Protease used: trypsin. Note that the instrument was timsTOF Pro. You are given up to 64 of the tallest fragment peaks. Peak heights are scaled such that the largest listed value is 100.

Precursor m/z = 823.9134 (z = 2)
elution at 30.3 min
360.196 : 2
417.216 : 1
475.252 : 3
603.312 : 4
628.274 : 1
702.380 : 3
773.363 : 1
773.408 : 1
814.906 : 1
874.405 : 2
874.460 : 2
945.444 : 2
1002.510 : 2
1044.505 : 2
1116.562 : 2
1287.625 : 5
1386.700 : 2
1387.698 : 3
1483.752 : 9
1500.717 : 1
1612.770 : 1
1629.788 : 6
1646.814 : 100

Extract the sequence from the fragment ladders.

The precursor ion (m/z 823.9134, charge 2+) has a neutral mass of 1645.812 Da.

y ions read from the C-terminal end; the starting point is water plus a proton (19.018):
y 475.252: +456.234 = a gap of unknown composition
y 603.312: +128.060 = Q
y 702.380: +99.068 = V
y 773.408: +71.028 = A
y 874.460: +101.052 = T
y 1002.510: +128.050 = Q
y 1116.562: +114.052 = N
y 1287.625: +171.063 = a mass that would fit G + N
y 1386.700: +99.075 = V
y 1483.752: +97.052 = P
Whole peptide (MH+) minus the last y ion: 163.07 = Y

b series from the N-terminal end, starting value H+ (1.007):
b 360.196: +359.189 = a gap of unknown composition
b 417.216: +57.020 = G
b 773.363: +356.147 = a gap of unknown composition
b 874.405: +101.042 = T
b 945.444: +71.039 = A
b 1044.505: +99.061 = V
b 1500.717: +456.212 = a gap of unknown composition
Mass difference, last b ion to MH+ minus H2O: 128.09 = K

b 417.216 plus y 1116.562 differs from the neutral mass plus two protons by 114.05 = N
b 1500.717 plus y 475.252 differs from the neutral mass plus two protons by 328.14 = a gap of unknown composition

So far the sequence reads YPVGNNQTAVQ<gap 328.14>K, with masses in place of the unread parts.

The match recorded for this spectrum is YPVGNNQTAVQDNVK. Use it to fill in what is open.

328.14: DNV, 328.138 by calculation
The whole peptide comes to 1645.806 Da, against 1645.812 measured.

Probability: 99%
Fragment matches: b3 (360.196) | b4 (417.216) | y4 (475.252) | y5 (603.312) | b6-NH3 (628.274) | y6 (702.380) | b7 (773.363) | y7 (773.408) | precursor-H2O++ (814.906) | b8 (874.405) | y8 (874.460) | b9 (945.444) | y9 (1002.510) | b10 (1044.505) | y10 (1116.562) | y12 (1287.625) | y13 (1386.700) | y13 13C (1387.698) | y14 (1483.752) | b14 (1500.717) | precursor (1646.814)